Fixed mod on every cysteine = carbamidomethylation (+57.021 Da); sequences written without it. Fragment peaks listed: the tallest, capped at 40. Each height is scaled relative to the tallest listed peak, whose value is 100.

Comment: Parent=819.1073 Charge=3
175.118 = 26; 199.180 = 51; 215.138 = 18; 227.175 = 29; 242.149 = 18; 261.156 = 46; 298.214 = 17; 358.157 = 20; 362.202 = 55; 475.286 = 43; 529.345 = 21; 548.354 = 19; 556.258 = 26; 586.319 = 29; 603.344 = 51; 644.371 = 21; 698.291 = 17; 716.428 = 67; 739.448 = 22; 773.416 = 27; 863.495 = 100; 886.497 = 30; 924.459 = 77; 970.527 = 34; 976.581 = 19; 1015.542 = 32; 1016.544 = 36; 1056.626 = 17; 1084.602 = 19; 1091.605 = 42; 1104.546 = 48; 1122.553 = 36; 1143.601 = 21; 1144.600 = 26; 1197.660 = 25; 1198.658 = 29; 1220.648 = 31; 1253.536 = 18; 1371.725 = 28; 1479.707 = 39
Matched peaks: {"y3": 261.16, "y4": 362.20, "y5": 475.29, "y6": 603.34, "y7": 716.43, "y8": 863.50, "y9": 976.58, "y10": 1091.61, "y11": 1220.65, "b2": 227.18, "b3": 298.21, "b5": 548.35, "b8": 924.46, "b10": 1122.55, "b13": 1479.71, "y6-NH3": 586.32, "b10-H2O": 1104.55, "a2": 199.18, "internal-TL": 215.14, "internal-IQ": 242.15, "internal-LED": 358.16, "internal-PTLED": 556.26}
Peptide call: IIAIHSCEPTLEDIFIQLTGGK
Match probability: 90%
PTMs: only the fixed ones | Molecular formula: C110H179N27O34S | Share of listed intensity explained: 66% | Precursor neutral mass: 2454.300 Da | Residues the ladder does not order: I4-H5, S6-E8, P9-T10, G20-K22

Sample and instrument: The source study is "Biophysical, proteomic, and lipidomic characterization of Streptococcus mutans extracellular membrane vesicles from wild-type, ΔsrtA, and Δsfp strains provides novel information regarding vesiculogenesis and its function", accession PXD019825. The origin of the sample is Streptococcus mutans serotype C. Sample details: material: cytoplasmic membrane; medium: Terleckyj defined medium; genotype: srtA deletion. Digest: trypsin. These spectra were measured on Q Exactive HF.